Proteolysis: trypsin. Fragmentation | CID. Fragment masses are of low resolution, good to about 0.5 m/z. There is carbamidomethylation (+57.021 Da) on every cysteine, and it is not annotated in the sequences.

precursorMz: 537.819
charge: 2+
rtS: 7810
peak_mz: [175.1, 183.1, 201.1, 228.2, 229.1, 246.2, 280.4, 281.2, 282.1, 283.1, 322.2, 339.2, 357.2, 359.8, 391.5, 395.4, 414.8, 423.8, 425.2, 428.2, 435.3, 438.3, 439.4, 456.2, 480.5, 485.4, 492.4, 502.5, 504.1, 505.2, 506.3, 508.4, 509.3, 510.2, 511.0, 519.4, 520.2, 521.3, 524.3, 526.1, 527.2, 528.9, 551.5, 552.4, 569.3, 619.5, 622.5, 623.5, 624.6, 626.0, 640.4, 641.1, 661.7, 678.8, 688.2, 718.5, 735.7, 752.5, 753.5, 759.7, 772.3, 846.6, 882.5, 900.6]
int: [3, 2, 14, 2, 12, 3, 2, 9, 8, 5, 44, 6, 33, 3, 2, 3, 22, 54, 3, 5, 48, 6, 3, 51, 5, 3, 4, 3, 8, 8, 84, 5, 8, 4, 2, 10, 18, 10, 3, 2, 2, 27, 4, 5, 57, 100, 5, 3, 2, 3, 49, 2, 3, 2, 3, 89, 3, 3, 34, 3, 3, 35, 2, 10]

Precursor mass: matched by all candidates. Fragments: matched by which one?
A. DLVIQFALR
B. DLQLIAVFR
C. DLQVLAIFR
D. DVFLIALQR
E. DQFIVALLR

DLQVLAIFR (C). Ion types: b and y; matched: 8 for A, 13 for B, 17 for C, 5 for D and 5 for E.

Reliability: 0.99
Peaks accounted for:
* 175.1 = y1
* 201.1 = a2
* 229.1 = b2
* 322.2 = y2
* 339.2 = b3-18
* 357.2 = b3
* 359.8 = y6^2+
* 423.8 = y7^2+
* 435.3 = y3
* 438.3 = b4-18
* 456.2 = b4
* 506.3 = y4
* 528.9 = precursor-18^2+
* 552.4 = b5-17
* 569.3 = b5
* 619.5 = y5
* 640.4 = b6
* 718.5 = y6
* 753.5 = b7
* 846.6 = y7
* 882.5 = b8-18
* 900.6 = b8